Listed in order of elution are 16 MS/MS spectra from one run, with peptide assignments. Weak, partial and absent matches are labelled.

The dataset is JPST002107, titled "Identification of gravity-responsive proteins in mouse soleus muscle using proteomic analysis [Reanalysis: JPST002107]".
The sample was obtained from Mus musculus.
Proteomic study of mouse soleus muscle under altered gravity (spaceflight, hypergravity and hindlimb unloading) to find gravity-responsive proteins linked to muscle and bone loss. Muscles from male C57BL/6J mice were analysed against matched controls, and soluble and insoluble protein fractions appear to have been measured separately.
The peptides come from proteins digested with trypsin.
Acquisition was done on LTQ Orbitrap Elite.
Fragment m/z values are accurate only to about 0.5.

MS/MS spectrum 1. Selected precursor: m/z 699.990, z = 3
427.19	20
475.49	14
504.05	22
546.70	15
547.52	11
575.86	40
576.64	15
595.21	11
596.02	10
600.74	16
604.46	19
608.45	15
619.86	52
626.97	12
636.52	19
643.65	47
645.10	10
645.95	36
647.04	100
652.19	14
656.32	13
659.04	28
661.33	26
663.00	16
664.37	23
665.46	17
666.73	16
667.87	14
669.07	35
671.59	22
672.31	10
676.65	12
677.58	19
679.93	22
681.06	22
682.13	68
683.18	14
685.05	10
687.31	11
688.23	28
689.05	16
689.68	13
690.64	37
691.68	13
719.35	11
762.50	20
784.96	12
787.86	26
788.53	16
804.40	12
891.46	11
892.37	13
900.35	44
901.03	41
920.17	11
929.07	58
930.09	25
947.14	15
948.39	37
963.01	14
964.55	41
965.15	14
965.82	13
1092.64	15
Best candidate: no peptide assigned

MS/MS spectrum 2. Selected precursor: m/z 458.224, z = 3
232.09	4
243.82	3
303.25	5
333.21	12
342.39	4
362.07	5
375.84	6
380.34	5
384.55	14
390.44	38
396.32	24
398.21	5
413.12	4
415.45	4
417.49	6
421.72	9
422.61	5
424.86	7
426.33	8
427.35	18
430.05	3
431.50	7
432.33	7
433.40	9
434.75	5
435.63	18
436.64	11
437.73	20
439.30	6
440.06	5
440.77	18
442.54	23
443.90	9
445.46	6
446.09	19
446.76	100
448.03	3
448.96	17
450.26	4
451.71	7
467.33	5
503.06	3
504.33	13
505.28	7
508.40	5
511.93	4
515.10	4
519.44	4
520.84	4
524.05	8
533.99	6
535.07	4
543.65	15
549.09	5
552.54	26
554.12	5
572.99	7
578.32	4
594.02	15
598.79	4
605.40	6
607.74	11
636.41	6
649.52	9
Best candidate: GET[-18.0106]GLRGDTGNTGR [70%]; GE[-18.0106]TGLRGDTGNTGR [5%]; GETGLRGD[-18.0106]TGNTGR [5%]
The site of the modification is ambiguous.
Protein: Collagen alpha-2(I) chain (Col1a2, Q01149)
Fragment annotation (top candidate):
- 232.09: y2
- 333.21: y3
- 504.33: y5
- 605.40: y6
- 524.05: y10++
- 552.54: y11++
- 594.02: y12++
- 384.55: b8++
- 435.63: b9++
- 390.44: y12-H2O+++
- 426.33: b9-H2O++

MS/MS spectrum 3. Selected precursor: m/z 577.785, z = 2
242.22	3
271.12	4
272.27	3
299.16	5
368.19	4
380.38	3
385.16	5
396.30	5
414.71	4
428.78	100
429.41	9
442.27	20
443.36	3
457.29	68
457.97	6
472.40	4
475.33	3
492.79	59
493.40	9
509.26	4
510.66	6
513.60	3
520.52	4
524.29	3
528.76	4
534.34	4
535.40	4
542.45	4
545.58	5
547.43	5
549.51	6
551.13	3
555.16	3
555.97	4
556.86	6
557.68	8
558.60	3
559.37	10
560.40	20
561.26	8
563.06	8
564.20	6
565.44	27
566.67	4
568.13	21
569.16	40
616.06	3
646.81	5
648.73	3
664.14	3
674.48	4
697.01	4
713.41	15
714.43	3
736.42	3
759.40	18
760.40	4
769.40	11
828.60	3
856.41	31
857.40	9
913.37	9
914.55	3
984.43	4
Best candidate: no reliable match

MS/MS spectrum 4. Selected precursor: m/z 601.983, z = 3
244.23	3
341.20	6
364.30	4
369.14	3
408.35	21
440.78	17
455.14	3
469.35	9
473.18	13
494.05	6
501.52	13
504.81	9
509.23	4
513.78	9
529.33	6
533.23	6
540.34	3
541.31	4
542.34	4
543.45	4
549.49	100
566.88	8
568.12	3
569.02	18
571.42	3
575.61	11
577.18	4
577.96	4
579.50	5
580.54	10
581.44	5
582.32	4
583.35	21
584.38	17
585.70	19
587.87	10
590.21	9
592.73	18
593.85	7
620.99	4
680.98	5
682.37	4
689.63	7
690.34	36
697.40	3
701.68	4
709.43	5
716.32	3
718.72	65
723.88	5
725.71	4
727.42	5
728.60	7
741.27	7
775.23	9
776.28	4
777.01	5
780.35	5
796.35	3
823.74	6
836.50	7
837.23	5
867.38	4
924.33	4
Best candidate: TGPIGPQGAP[+15.9949]GKP[+15.9949]GPDGLR [45%]; TGPIGP[+15.9949]QGAPGKP[+15.9949]GPDGLR [10%]
The site of the modification is ambiguous.
Fragment annotation (top candidate):
- 727.42: y7
- 718.72: y15++
- 775.23: y16++
- 369.14: b4
- 408.35: b5-H2O
- 690.34: y14++ or b8-H2O

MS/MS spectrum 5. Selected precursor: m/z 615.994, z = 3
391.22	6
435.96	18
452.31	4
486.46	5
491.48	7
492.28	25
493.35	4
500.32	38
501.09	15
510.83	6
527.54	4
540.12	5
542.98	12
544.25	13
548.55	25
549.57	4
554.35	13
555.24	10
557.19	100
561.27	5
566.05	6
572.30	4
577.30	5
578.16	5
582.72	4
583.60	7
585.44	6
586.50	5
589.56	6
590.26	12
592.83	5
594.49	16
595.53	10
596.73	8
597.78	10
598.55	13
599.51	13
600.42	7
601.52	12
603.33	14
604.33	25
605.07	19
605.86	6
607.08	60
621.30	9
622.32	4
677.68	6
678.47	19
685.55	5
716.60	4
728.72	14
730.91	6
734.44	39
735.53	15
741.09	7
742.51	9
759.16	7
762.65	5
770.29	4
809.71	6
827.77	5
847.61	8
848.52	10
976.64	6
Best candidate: [+57.0215]-SRKLAEQELIETSER [35%]; SRK[+57.0215]LAEQELIETSER [25%]; SRKLAE[+57.0215]QELIETSER [15%]
The site of the modification is ambiguous.
Fragment annotation (top candidate):
- 391.22: y3
- 492.28: y4
- 621.30: y5
- 734.44: y6
- 847.61: y7
- 976.64: y8
- 742.51: b6
- 435.96: b7++
- 500.32: b8++
- 557.19: b9++
- 728.72: b12++
- 603.33: y5-H2O
- 604.33: y5-NH3 or b10-H2O++
- 493.35: y4 13C
- 622.32: y5 13C
- 735.53: y6 13C

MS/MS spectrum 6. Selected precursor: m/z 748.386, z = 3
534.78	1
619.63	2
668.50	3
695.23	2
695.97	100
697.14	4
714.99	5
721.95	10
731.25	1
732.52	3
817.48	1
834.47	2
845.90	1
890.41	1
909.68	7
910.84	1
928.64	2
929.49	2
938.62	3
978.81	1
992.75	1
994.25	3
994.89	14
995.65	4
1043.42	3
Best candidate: TGPP[+15.9949]GPSGIAGPP[+15.9949]GPP[+15.9949]GAAGKEGIR [30%]
Fragment annotation:
- 668.50: y14++
- 732.52: y16++
- 909.68: y20++
- 994.89: y22++
- 1043.42: y23++
- 695.97: y23+++
- 714.99: y24+++
- 721.95: b17++

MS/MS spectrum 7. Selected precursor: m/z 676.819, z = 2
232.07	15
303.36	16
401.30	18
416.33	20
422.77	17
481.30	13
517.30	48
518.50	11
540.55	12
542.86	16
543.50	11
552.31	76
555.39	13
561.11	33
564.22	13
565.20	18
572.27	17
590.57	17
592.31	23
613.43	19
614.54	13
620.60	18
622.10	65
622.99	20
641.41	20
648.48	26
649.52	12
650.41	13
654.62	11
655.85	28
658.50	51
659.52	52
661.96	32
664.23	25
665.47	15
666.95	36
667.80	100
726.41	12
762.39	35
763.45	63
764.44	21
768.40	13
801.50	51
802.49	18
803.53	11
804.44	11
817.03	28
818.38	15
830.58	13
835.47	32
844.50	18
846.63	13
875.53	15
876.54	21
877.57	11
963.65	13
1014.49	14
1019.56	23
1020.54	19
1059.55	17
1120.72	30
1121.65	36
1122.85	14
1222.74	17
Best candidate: AC[+57.0215]TGSLN[+0.9840]MTLQR [85%]; AC[+57.0215]TGSLNMTLQ[+0.9840]R [5%]
The site of the modification is ambiguous.
Modified residues: carbamidomethylation on C2 and deamidation on N7
Protein: PDZ and LIM domain protein 5 (Pdlim5, Q8CI51)
Fragment annotation (top candidate):
- 303.36: y2
- 416.33: y3
- 517.30: y4
- 648.48: y5
- 763.45: y6
- 876.54: y7
- 963.65: y8
- 1020.54: y9
- 1121.65: y10
- 641.41: y11++
- 232.07: b2
- 572.27: b6-H2O
- 818.38: b8-H2O
- 667.80: p-H2O++
- 649.52: y5 13C
- 764.44: y6 13C
- 877.57: y7 13C

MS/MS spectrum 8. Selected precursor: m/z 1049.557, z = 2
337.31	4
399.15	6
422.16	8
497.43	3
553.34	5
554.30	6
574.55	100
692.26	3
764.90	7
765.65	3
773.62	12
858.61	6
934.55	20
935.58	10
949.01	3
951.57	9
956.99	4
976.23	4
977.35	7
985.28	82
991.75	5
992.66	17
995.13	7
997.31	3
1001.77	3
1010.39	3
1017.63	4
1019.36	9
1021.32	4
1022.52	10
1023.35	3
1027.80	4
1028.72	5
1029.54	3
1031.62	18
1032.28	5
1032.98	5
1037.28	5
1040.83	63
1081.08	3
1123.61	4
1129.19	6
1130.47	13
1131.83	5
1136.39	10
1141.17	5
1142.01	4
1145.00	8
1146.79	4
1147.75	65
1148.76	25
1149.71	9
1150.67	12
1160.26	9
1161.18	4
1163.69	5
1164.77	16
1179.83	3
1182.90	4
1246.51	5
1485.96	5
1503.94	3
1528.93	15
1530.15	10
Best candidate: EGPVGLP[+15.9949]GIDGRP[+15.9949]GPIGPAGPR [40%]
Fragment annotation:
- 497.43: y5
- 554.30: y6
- 934.55: y10
- 1147.75: y12
- 574.55: y12++
- 773.62: y16++
- 858.61: y18++
- 985.28: y21++
- 553.34: b6
- 951.57: b10
- 1164.77: b12
- 1528.93: y16-NH3
- 422.16: b5-H2O
- 1146.79: b12-H2O
- 1040.83: p-H2O++
- 935.58: y10 13C
- 1148.76: y12 13C

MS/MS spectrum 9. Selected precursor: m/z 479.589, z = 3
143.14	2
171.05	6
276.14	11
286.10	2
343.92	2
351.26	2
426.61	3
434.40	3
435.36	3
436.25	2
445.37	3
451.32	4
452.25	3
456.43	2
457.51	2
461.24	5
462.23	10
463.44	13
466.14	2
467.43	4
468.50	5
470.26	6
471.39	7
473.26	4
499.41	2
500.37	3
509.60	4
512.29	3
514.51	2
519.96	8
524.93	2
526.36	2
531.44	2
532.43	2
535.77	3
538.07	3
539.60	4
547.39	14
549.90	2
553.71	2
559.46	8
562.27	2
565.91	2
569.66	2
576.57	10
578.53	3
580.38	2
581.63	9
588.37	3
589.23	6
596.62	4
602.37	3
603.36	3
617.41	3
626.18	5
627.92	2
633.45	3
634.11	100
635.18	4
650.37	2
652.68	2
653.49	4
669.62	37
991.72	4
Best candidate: VADLLYWK[+57.0215]DTR [45%]; VADLLYWKD[+57.0215]TR [25%]
The site of the modification is ambiguous.
Fragment annotation (top candidate):
- 276.14: y2
- 463.44: y6++
- 519.96: y7++
- 576.57: y8++
- 634.11: y9++
- 669.62: y10++
- 171.05: b2
- 286.10: b3
- 512.29: b5
- 581.63: b9++
- 143.14: a2

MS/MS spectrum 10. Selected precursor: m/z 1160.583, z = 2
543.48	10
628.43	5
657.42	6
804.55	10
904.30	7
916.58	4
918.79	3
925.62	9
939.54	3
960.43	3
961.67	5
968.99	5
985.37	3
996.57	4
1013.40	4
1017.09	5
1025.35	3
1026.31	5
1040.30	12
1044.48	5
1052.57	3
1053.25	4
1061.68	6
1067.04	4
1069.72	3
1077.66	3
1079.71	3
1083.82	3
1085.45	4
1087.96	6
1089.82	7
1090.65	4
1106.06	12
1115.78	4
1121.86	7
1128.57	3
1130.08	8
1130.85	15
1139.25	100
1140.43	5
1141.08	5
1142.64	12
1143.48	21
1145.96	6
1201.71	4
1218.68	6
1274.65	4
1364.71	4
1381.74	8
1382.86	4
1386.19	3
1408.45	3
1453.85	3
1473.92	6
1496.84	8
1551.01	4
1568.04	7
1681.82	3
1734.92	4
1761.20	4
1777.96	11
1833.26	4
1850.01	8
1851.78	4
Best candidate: VVANSPANADYQER[+0.9840]FNPSVLK [60%]; VVANSPANADYQ[+0.9840]ERFNPSVLK [25%]; VVANSPANADYQERFN[+0.9840]PSVLK [10%]
The site of the modification is ambiguous.
Fragment annotation (top candidate):
- 543.48: y5
- 657.42: y6
- 804.55: y7
- 961.67: y8
- 1218.68: y10
- 1381.74: y11
- 1496.84: y12
- 1568.04: y13
- 1681.82: y14
- 1850.01: y16
- 925.62: y16++
- 1026.31: y18++
- 1061.68: y19++
- 939.54: b10
- 1777.96: b16
- 1201.71: y10-NH3
- 1364.71: y11-NH3
- 1734.92: y15-H2O
- 1085.45: b11-NH3
- 1382.86: y11 13C

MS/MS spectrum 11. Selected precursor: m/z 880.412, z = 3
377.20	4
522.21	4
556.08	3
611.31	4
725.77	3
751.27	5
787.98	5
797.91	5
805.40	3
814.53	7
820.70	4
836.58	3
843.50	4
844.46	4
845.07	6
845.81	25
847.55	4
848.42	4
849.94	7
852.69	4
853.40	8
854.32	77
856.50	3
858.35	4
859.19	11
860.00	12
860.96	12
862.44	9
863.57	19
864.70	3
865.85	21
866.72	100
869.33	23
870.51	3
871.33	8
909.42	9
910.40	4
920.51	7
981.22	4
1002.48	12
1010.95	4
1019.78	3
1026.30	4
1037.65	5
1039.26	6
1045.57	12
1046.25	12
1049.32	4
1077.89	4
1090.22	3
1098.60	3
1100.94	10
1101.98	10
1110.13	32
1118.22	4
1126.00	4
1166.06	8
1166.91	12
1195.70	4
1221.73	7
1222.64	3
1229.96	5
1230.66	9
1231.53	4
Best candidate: [+43.0058]-HQIQSYTC[+57.0215]EIDALKGTNDSLM[+15.9949]R [35%]
Fragment annotation:
- 751.27: y6
- 909.42: y8
- 1037.65: y9
- 611.31: y11++
- 920.51: y16++
- 1045.57: y18++
- 1166.06: y20++
- 865.85: b14++
- 910.40: y8 13C

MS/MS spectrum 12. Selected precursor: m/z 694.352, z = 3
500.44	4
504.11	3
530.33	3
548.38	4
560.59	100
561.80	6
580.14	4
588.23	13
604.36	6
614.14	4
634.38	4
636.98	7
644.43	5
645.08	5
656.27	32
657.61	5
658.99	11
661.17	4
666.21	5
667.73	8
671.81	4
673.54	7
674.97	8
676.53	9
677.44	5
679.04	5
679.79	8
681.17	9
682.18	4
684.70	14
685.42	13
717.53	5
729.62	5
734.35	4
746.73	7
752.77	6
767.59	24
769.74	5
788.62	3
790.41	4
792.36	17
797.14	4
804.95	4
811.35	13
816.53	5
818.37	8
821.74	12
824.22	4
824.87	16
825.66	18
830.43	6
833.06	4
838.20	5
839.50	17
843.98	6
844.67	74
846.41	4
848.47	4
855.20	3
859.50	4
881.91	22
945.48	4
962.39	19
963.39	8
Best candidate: DGFIDK[+57.0215]NDLRDTFAALGR [55%]; DGFIDKND[+57.0215]LRDTFAALGR [15%]
The site of the modification is ambiguous.
Fragment annotation (top candidate):
- 634.38: y6
- 560.59: y10++
- 767.59: y13++
- 881.91: y15++
- 588.23: y15+++
- 656.27: y17+++
- 548.38: b5
- 962.39: b8
- 963.39: b8 13C

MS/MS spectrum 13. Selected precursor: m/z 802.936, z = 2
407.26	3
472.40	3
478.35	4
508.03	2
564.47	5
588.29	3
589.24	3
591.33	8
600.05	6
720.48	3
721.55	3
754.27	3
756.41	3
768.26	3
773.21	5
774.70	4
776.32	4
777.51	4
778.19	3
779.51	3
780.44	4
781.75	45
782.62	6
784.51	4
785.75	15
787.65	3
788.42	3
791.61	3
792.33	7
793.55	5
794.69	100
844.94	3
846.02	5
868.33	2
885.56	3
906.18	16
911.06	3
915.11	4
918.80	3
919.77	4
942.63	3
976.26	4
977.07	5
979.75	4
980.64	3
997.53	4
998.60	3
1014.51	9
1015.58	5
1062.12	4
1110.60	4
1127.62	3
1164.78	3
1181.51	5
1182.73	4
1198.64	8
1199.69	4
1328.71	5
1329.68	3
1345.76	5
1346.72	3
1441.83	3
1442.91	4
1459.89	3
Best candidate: [+43.0058]-RIESLNEEIAFLK [60%]
Fragment annotation:
- 407.26: y3
- 478.35: y4
- 591.33: y5
- 720.48: y6
- 756.41: b6
- 885.56: b7
- 1014.51: b8
- 1127.62: b9
- 1198.64: b10
- 1345.76: b11
- 997.53: b8-NH3
- 1110.60: b9-NH3
- 1181.51: b10-NH3
- 1328.71: b11-NH3
- 1441.83: b12-NH3
- 1015.58: b8 13C
- 1199.69: b10 13C
- 1329.68: b11-NH3 13C
- 1346.72: b11 13C

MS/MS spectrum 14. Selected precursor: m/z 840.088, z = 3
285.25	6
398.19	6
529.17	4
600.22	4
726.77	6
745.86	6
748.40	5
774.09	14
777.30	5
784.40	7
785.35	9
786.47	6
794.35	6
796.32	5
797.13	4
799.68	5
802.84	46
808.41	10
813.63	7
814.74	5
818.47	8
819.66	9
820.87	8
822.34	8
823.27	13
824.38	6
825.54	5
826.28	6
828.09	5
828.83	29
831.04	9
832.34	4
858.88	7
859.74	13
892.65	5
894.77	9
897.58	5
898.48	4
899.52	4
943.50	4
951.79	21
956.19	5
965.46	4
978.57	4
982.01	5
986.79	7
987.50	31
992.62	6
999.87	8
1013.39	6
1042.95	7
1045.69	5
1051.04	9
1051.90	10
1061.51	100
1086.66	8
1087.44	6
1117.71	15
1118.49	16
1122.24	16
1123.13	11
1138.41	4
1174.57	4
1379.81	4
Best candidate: QFAAQANAIGPW[+31.9898]IQNKMEEIAR [35%]
Fragment annotation:
- 748.40: y6
- 1118.49: y9
- 774.09: y12++
- 802.84: y13++
- 858.88: y14++
- 894.77: y15++
- 1051.04: y18++
- 1086.66: y19++
- 1122.24: y20++
- 822.34: b15++
- 784.40: b8-H2O
- 785.35: b8-NH3
- 951.79: y16++ or b17++
- 786.47: b8-NH3 13C

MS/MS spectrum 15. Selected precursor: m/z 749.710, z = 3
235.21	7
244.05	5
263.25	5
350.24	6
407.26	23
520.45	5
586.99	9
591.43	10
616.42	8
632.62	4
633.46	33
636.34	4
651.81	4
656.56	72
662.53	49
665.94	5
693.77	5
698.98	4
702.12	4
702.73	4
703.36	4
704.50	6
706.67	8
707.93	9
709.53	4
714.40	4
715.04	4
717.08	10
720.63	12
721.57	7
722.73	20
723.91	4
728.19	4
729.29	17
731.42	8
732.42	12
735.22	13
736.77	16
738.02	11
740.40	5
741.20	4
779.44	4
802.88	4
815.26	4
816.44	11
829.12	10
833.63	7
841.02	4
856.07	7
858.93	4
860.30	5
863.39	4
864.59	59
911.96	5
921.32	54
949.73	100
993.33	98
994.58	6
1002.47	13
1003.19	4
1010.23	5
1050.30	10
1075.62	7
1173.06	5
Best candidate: SPW[+3.9949]EQAIGSDPELLEALYPK [35%]
Fragment annotation:
- 407.26: y3
- 520.45: y4
- 591.43: y5
- 720.63: y6
- 833.63: y7
- 703.36: b6
- 816.44: b7
- 829.12: b15++
- 864.59: b16++
- 921.32: b17++
- 1002.47: b18++
- 993.33: b18-H2O++
- 586.99: y10++ or b11++
- 721.57: y6 13C

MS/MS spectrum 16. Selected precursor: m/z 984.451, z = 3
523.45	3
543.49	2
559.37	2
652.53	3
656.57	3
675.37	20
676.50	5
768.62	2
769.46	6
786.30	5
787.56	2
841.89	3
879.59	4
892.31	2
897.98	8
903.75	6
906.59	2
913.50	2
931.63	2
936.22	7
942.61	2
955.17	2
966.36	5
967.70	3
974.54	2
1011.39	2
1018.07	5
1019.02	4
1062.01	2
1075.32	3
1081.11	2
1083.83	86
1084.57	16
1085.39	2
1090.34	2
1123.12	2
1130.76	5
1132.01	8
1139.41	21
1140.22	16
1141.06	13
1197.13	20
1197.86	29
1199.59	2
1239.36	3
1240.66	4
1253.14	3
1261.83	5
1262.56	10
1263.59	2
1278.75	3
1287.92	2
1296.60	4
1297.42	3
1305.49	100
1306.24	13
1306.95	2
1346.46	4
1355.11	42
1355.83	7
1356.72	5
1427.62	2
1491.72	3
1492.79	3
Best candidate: GWVSENIPVVITTEPTEDATVPESDDL and a calcium ion in place of two protons (+37.947 Da), position not fixed by the fragments [40%]
Fragment annotation:
- 913.50: y8
- 559.37: b5
- 786.30: b7
- 966.36: y9-H2O
- 1278.75: b12-NH3